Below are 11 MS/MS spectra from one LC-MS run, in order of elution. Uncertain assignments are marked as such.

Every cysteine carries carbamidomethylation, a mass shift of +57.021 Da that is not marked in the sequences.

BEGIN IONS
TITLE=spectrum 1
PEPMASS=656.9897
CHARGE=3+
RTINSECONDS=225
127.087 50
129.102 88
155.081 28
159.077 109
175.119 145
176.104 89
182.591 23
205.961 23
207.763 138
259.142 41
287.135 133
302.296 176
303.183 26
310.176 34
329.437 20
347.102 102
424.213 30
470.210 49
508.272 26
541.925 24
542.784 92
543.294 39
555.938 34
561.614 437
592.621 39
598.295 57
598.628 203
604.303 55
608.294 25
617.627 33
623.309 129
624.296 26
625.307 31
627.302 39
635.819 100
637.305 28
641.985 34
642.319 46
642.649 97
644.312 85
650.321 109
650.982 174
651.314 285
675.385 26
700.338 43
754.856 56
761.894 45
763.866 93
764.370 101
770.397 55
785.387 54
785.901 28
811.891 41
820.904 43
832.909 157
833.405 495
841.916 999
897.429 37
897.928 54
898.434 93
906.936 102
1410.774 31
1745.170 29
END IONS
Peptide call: TGQP[Oxidation]GLEGERGPP[Oxidation]GSRGER (70%)
Observed mass: 1967.947 Da
Labelled peaks: {"y1": 175.12, "y4^2+": 259.14, "y10^2+": 542.78, "y12^2+": 635.82, "y13^2+": 700.34, "y15^2+": 785.39, "y16^2+": 841.92, "y16^3+": 561.61, "y17^3+": 604.30, "y18^3+": 623.31, "b2": 159.08, "b3": 287.14, "b12^2+": 598.30, "b17^2+": 833.41, "b18^2+": 897.93, "y6-NH3": 644.31, "y12-NH3^2+": 627.30, "y16-H2O^2+": 832.91, "y17-NH3^2+": 897.43, "precursor-H2O^3+": 650.98, "precursor-NH3^3+": 651.31, "internal-GP-CO": 127.09, "internal-GP": 155.08, "b18^2+ isotope": 898.43}

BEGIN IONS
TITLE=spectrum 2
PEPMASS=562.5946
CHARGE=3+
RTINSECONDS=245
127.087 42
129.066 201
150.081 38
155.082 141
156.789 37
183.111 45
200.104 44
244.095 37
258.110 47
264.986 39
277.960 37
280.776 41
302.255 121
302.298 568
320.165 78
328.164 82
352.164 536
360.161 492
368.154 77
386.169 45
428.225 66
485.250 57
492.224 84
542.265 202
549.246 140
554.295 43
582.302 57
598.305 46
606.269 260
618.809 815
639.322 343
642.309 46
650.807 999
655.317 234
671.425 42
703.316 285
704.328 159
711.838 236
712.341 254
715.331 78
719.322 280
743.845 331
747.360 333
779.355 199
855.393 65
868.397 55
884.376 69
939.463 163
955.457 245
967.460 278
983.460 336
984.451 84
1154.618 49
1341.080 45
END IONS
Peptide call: GAAGEPGRDGVP[Oxidation]GGP[Oxidation]GM[Oxidation]R (45%); or GAAGEP[Oxidation]GRDGVPGGP[Oxidation]GM[Oxidation]R (30%)
Localization is not certain.
Observed mass: 1684.762 Da
Labelled peaks under the best match: {"y4": 492.22, "y5": 549.25, "y6": 606.27, "y7": 719.32, "y7^2+": 360.16, "y13^2+": 650.81, "y14^2+": 715.33, "y15^2+": 743.85, "y16^2+": 779.36, "b2": 129.07, "b3": 200.10, "b5": 386.17, "b10": 868.40, "b11": 967.46, "y4-CH4SO": 428.23, "y5-CH4SO": 485.25, "y7-CH4SO": 655.32, "y7-CH4SO^2+": 328.16, "y13-CH4SO^2+": 618.81, "y15-CH4SO^2+": 711.84, "y16-CH4SO^2+": 747.36, "b5-H2O": 368.15, "a11": 939.46, "internal-AGE": 258.11, "internal-PGRDGV": 582.30, "y15-CH4SO^2+ isotope": 712.34}

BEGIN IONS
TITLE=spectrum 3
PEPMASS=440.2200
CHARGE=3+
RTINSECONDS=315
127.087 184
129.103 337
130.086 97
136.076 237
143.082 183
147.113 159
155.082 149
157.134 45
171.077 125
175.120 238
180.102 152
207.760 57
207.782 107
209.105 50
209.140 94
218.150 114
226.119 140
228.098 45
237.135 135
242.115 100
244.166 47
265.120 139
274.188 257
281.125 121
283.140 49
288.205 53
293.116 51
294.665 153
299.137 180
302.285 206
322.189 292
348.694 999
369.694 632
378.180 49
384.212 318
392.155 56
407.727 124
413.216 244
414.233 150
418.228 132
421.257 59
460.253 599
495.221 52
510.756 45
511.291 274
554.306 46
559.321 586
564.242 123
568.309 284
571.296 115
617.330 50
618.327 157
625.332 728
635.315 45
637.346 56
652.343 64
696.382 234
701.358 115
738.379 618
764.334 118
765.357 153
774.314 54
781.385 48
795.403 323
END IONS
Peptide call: GPSGPQGP[Oxidation]GGPP[Oxidation]GPK (75%)
Observed mass: 1317.638 Da
Labelled peaks: {"y1": 147.11, "y2": 244.17, "y4": 414.23, "y5": 511.29, "y6": 568.31, "y7": 625.33, "y8": 738.38, "y8^2+": 369.69, "y9": 795.40, "y11^2+": 510.76, "b2": 155.08, "b3": 242.12, "b4": 299.14, "y1-H2O": 129.10, "y1-NH3": 130.09, "b4-H2O": 281.13, "b5-H2O": 378.18, "b7-NH3": 564.24, "a2": 127.09, "internal-GP[Oxidation]G": 228.10, "internal-GPQ": 283.14, "internal-P[Oxidation]GGPP[Oxidation]G": 495.22}

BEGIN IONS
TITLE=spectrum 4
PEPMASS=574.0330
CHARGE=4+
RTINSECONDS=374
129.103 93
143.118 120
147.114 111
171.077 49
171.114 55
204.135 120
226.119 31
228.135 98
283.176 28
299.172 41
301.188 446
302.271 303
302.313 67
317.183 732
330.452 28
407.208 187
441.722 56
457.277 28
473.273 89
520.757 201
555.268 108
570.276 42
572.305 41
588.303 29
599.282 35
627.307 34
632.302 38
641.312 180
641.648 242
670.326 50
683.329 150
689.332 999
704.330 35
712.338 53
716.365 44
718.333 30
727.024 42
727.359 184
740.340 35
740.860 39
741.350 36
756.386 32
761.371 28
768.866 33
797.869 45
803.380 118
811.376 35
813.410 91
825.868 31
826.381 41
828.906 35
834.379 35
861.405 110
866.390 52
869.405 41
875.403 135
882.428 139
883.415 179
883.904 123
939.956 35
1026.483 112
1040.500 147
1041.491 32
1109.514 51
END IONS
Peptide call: GGLGSP[Oxidation]GPKGDKGEP[Oxidation]GGPGADGVP[Oxidation]GK (50%); or GGLGSP[Oxidation]GPKGDKGEP[Oxidation]GGP[Oxidation]GADGVPGK (10%)
Localization is not certain.
Observed mass: 2292.103 Da
Labelled peaks under the best match: {"y1": 147.11, "y2": 204.14, "y3": 317.18, "y5": 473.27, "y6": 588.30, "y8": 716.37, "y9": 813.41, "y9^2+": 407.21, "y12": 1040.50, "y12^2+": 520.76, "y21^3+": 641.31, "y22^3+": 670.33, "y23^3+": 689.33, "y24^3+": 727.02, "b3": 228.14, "b14^2+": 627.31, "b16^2+": 712.34, "b17^2+": 740.86, "y1-H2O": 129.10, "y3-H2O": 299.17, "internal-GL-CO": 143.12, "internal-P[Oxidation]G": 171.08, "internal-GL": 171.11, "internal-PGA": 226.12, "internal-GPK": 283.18, "y21^3+ isotope": 641.65}

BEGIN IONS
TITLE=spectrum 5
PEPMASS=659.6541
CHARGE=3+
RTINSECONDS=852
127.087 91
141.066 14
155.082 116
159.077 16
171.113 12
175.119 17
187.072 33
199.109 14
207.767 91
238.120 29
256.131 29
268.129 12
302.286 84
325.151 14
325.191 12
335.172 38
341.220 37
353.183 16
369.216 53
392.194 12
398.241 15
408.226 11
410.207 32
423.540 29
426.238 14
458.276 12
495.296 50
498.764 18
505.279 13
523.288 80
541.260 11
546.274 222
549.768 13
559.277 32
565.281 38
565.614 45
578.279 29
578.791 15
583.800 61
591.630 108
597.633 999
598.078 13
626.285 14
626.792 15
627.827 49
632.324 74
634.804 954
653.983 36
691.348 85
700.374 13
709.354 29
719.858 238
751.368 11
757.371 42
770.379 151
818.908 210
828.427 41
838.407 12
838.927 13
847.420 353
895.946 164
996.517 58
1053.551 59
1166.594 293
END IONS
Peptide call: GEPGPTGLP[Oxidation]GPP[Oxidation]GERGGP[Oxidation]GSR (70%)
Observed mass: 1975.940 Da
Labelled peaks: {"y1": 175.12, "y11^2+": 549.77, "y12^2+": 578.28, "y13^2+": 634.80, "y14^2+": 691.35, "y15^2+": 719.86, "y16^2+": 770.38, "y17^2+": 818.91, "y18^2+": 847.42, "y18^3+": 565.28, "y19^2+": 895.95, "y19^3+": 597.63, "b2": 187.07, "b8": 709.35, "y11-NH3^2+": 541.26, "y13-NH3^2+": 626.29, "y18-H2O^2+": 838.41, "a2": 159.08, "a3": 256.13, "precursor-NH3^3+": 653.98, "internal-PG-CO": 127.09, "internal-PG": 155.08, "internal-GL": 171.11, "internal-PT": 199.11, "internal-P[Oxidation]GP": 268.13, "internal-GPP[Oxidation]G": 325.15, "internal-PGPT": 353.18, "internal-PTGL": 369.22, "internal-PGPTG": 410.21, "internal-PGPTGL": 523.29, "y18^3+ isotope": 565.61, "y13-NH3^2+ isotope": 626.79}

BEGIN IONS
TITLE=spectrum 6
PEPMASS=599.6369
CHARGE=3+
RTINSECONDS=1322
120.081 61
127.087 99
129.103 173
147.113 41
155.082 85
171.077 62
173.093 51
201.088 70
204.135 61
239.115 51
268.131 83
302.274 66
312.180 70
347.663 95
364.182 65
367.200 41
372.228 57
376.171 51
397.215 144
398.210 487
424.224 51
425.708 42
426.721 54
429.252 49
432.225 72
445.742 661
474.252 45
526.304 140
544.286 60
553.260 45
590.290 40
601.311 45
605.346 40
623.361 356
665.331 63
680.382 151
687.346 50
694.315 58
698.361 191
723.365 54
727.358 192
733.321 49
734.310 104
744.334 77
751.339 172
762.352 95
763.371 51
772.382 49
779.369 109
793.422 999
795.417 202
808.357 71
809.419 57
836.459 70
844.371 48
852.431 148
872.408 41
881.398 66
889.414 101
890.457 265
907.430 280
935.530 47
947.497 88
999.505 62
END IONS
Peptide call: VGPP[Oxidation]GPSGNAGPP[Oxidation]GPPGPAGK (70%)
Observed mass: 1795.889 Da
Labelled peaks: {"y1": 147.11, "y2": 204.14, "y4": 372.23, "y5": 429.25, "y6": 526.30, "y7^2+": 312.18, "y8": 680.38, "y9": 793.42, "y9^2+": 397.22, "y10^2+": 445.74, "y11": 947.50, "y11^2+": 474.25, "y16^2+": 687.35, "y18^2+": 772.38, "b4": 367.20, "b5": 424.22, "b8": 665.33, "b9": 779.37, "b11": 907.43, "y18-H2O^2+": 763.37, "b7-H2O": 590.29, "b9-NH3": 762.35, "b11-H2O": 889.41, "a2": 129.10, "internal-GP-CO": 127.09, "internal-GP": 155.08, "internal-P[Oxidation]G": 171.08, "internal-GPP[Oxidation]": 268.13}

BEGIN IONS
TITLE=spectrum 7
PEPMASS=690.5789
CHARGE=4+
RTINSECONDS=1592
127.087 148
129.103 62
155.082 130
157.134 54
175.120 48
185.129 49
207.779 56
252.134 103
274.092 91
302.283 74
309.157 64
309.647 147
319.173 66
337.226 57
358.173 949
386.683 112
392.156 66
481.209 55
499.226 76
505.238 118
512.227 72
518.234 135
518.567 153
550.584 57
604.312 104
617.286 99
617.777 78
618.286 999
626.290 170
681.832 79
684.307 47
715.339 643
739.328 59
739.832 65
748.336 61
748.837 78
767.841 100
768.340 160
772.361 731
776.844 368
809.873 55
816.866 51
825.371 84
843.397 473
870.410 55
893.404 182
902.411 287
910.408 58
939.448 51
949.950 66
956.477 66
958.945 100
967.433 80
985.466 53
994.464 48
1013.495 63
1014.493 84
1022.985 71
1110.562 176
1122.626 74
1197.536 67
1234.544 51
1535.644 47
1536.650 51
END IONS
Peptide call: QGPSGASGERGPP[Oxidation]GPM[Oxidation]GPPGLAGPP[Oxidation]GESGR (25%); or QGPSGASGERGPP[Oxidation]GP[Oxidation]MGPPGLAGPP[Oxidation]GESGR (10%)
Localization is not certain.
Observed mass: 2758.286 Da
Labelled peaks under the best match: {"y1": 175.12, "y3": 319.17, "y5": 505.24, "y6": 618.29, "y6^2+": 309.65, "y7": 715.34, "y7^2+": 358.17, "y8": 772.36, "y8^2+": 386.68, "y9": 843.40, "y10": 956.48, "y11": 1013.50, "y12": 1110.56, "y13^2+": 604.31, "b14^2+": 626.29, "b16^2+": 748.34, "b17^2+": 776.84, "b18^2+": 825.37, "b20^2+": 902.41, "b21^2+": 958.95, "b22^2+": 994.46, "b23^2+": 1022.99, "y10-NH3": 939.45, "b6-NH3": 481.21, "b10-NH3": 910.41, "b11-NH3": 967.43, "b14-NH3": 1234.54, "b14-H2O^2+": 617.29, "b14-NH3^2+": 617.78, "b16-H2O^2+": 739.33, "b17-NH3": 1535.64, "b17-H2O^2+": 767.84, "b17-NH3^2+": 768.34, "b18-NH3^2+": 816.87, "b20-H2O^2+": 893.40, "b21-H2O^2+": 949.95, "b22-H2O^2+": 985.47, "internal-GP-CO": 127.09, "internal-GP": 155.08, "internal-LA-CO": 157.13, "internal-LA": 185.13, "internal-GPP": 252.13, "internal-GPPG": 309.16, "b16-H2O^2+ isotope": 739.83, "b16^2+ isotope": 748.84, "b17-NH3 isotope": 1536.65}

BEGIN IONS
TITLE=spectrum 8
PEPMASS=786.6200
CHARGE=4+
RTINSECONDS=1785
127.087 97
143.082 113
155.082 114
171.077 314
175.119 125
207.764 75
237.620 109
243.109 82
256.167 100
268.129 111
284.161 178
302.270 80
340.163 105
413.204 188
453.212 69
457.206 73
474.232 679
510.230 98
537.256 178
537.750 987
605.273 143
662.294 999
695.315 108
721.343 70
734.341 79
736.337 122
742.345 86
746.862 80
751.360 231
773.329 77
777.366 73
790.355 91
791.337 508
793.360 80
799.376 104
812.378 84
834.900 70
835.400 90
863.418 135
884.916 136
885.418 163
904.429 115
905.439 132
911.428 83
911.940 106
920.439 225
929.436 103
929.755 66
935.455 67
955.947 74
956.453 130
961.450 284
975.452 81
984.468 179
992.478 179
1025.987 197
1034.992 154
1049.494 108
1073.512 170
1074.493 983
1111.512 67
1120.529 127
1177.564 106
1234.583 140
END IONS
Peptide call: MSLICSISNEVPEHPCVSPVSNHVYER at M+3 (15%); or MSLICSISNEVPEHPCVSPVSN[Deamidated]HVYER at M+2 (10%); or MSLICSISN[Deamidated]EVPEHPCVSPVSNHVYER at M+2 (10%)
Either deamidation, or the instrument picked a heavier isotope.
Observed mass: 3142.451 Da (M+3 peak)
Labelled peaks under the best match: {"y1": 175.12, "y7": 904.43, "b11": 1234.58, "b14^2+": 799.38, "y7 isotope": 905.44}

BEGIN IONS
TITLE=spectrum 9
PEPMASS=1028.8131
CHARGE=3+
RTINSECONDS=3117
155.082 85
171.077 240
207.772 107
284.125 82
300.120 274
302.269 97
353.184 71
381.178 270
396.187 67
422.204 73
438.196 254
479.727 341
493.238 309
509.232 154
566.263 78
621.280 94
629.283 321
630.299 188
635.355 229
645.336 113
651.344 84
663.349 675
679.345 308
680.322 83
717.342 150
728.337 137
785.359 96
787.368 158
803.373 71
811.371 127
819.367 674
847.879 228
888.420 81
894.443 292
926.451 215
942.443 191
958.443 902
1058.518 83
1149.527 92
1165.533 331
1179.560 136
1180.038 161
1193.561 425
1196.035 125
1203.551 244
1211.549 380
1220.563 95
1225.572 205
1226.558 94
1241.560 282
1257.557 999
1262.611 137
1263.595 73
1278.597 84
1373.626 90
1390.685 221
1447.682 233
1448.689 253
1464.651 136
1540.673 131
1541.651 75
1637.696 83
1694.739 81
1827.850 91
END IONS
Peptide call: GLP[Oxidation]GPPGAP[Oxidation]GPQGFQGPPGEP[Oxidation]GEP[Oxidation]GASGPM[Oxidation]GPR (35%)
Observed mass: 3083.417 Da
Labelled peaks: {"y6": 630.30, "y7": 717.34, "y10": 958.44, "y10^2+": 479.73, "y13": 1257.56, "y13^2+": 629.28, "y16": 1540.67, "y17": 1637.70, "y17^2+": 819.37, "y18": 1694.74, "y18^2+": 847.88, "y25^2+": 1211.55, "b8": 663.35, "b12": 1058.52, "b14": 1262.61, "b15": 1390.69, "b16": 1447.68, "b20": 1827.85, "y10-CH4SO": 894.44, "y13-CH4SO": 1193.56, "y17-CH4SO^2+": 787.37, "b8-H2O": 645.34, "b15-NH3": 1373.63, "a8": 635.36, "internal-GP": 155.08, "internal-P[Oxidation]G": 171.08, "internal-PGE": 284.13, "internal-GEP[Oxidation]": 300.12, "internal-PPGE": 381.18, "internal-P[Oxidation]GPQ": 396.19, "internal-P[Oxidation]GPPG": 422.20, "internal-P[Oxidation]GPPGA": 493.24, "b16 isotope": 1448.69}

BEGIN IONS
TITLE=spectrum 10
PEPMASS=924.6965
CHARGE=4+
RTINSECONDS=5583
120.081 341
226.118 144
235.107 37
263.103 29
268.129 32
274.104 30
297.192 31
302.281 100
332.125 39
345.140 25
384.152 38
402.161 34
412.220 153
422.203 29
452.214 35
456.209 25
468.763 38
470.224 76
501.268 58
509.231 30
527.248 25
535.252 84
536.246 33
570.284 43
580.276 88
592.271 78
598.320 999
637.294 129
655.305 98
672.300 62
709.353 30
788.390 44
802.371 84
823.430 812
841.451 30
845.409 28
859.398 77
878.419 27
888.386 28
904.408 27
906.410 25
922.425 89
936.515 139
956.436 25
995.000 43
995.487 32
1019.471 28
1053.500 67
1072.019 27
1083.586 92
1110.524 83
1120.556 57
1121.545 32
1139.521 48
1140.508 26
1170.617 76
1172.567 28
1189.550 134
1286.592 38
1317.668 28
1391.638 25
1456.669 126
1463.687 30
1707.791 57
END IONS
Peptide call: TGDAGPVGPP[Oxidation]GPP[Oxidation]GPP[Oxidation]GPPGPPSAGFDFSFLPQPPQEK (35%)
Observed mass: 3694.757 Da
Labelled peaks: {"y4": 501.27, "y5": 598.32, "y7": 823.43, "y7^2+": 412.22, "y8": 936.52, "y8^2+": 468.76, "y9": 1083.59, "y10": 1170.62, "y11": 1317.67, "y18^2+": 995.00, "y20^2+": 1072.02, "y21^2+": 1120.56, "b3": 274.10, "b4": 345.14, "b5": 402.16, "b8": 655.31, "b11": 922.43, "b12": 1019.47, "b14": 1189.55, "b15": 1286.59, "b17": 1456.67, "b20": 1707.79, "y6-NH3": 709.35, "y15-H2O^2+": 845.41, "b5-H2O": 384.15, "b7-H2O": 580.28, "b8-H2O": 637.29, "b11-H2O": 904.41, "internal-PQ": 226.12, "internal-FS": 235.11, "internal-FD": 263.10, "internal-GPP[Oxidation]": 268.13, "internal-P[Oxidation]GPPG": 422.20, "internal-PPQE": 452.21, "internal-PP[Oxidation]GPP[Oxidation]G": 535.25, "imm(F)": 120.08}

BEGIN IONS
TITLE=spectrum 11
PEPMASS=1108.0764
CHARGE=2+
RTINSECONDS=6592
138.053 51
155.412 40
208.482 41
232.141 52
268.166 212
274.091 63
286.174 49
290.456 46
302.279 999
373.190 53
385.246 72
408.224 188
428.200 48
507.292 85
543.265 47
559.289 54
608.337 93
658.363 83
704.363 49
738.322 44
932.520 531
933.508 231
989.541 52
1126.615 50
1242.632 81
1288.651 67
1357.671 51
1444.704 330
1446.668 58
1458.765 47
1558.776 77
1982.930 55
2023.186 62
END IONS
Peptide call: ATLVCLISDFYPGAVTVAW[Trp->Kynurenin]K (90%)
Calculated mass: 2214.1395 Da
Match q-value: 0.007
Observed mass: 2214.138 Da
Labelled peaks: {"y3": 408.22, "y4": 507.29, "y5": 608.34, "y9": 932.52, "y11": 1242.63, "y12": 1357.67, "y13": 1444.70, "b3": 286.17, "b4": 385.25, "b6": 658.36, "b3-H2O": 268.17, "internal-LVC": 373.19}

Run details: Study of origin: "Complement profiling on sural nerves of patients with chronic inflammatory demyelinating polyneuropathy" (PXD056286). Origin (species): Homo sapiens. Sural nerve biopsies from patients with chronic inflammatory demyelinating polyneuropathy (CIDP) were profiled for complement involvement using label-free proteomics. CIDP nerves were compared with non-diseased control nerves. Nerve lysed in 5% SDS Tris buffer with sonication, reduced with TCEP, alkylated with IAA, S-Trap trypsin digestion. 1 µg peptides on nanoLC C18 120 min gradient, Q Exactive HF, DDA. Conditions of this sample: material: sural nerve. Digestion: trypsin. Instrument: Q Exactive HF; fragmentation: HCD.